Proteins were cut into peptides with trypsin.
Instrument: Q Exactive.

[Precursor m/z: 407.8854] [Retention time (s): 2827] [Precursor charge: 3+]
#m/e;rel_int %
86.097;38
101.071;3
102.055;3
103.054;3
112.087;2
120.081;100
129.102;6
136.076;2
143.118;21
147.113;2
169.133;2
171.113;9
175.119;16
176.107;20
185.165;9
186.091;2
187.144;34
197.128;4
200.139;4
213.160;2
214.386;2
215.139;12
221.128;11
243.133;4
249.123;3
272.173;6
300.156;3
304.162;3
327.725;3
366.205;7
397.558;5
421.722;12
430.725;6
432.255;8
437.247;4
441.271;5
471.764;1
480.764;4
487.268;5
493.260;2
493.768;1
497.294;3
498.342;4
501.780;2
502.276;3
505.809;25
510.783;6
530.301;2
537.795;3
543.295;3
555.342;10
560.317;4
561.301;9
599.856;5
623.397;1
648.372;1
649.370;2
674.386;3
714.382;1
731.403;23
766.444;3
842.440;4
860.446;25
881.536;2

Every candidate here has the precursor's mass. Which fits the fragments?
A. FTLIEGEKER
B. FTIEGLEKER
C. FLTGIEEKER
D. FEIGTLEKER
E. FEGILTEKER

B, namely FTIEGLEKER.

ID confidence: 0.90
Matched peaks: 86.097 [Imm-L/I]; 102.055 [Imm-E]; 112.087 [Imm-R-NH3]; 120.081 [Imm-F]; 143.118 [internal GL-CO]; 171.113 [internal GL]; 175.119 [y1]; 187.144 [internal TI-CO]; 197.128 [internal TI-H2O]; 215.139 [internal TI]; 221.128 [a2]; 243.133 [internal IE]; 249.123 [b2]; 300.156 [internal IEG]; 304.162 [y2]; 366.205 [y6^2]; 421.722 [y7-H2O^2]; 430.725 [y7^2]; 432.255 [y3]; 487.268 [y8^2]; 537.795 [y9^2]; 561.301 [y4]; 674.386 [y5]; 714.382 [y6-NH3]; 731.403 [y6]; 842.440 [y7-H2O]; 860.446 [y7]